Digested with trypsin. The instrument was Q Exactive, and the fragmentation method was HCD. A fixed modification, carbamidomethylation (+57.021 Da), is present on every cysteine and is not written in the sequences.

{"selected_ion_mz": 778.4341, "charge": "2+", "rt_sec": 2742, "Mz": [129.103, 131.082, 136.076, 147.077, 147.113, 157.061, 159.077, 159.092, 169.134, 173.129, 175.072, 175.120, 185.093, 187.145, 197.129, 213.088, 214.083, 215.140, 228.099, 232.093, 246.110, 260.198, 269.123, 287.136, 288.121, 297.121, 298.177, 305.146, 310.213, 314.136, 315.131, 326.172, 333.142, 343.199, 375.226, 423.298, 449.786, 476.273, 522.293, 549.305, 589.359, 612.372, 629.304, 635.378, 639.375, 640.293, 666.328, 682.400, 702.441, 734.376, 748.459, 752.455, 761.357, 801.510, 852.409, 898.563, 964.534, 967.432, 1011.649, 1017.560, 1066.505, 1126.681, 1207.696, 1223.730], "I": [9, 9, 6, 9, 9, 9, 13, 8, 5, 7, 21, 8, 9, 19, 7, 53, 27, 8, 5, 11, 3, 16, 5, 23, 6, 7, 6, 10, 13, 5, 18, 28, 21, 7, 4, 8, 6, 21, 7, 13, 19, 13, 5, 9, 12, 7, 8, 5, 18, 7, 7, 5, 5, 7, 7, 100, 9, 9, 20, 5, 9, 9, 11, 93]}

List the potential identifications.
SSGTPDLPVLLTDLK
How sure: secure, 99%
Close rivals: none

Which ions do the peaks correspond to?
129.103 y1-H2O | 131.082 GT-CO internal | 147.077 a2 | 147.113 y1 | 157.061 b2-H2O | 159.077 GT internal | 169.134 PV-CO internal | 175.072 b2 | 185.093 PD-CO internal | 187.145 LT-CO internal | 197.129 PV internal | 213.088 PD internal | 214.083 b3-H2O | 215.140 LT internal | 228.099 SGT-H2O internal | 232.093 b3 | 246.110 SGT internal | 260.198 y2 | 305.146 a4 | 310.213 LPV internal | 314.136 TPD internal | 315.131 b4-H2O | 326.172 PDL internal | 333.142 b4 | 375.226 y3 | 423.298 LPVL internal | 449.786 y8++ | 476.273 y4 | 522.293 PDLPV internal | 589.359 y5 | 612.372 y11++ | 635.378 PDLPVL internal | 639.375 PVLLTD internal | 640.293 b7-H2O | 682.400 y13-H2O++ | 702.441 y6 | 801.510 y7 | 898.563 y8 | 1011.649 y9 | 1126.681 y10 | 1223.730 y11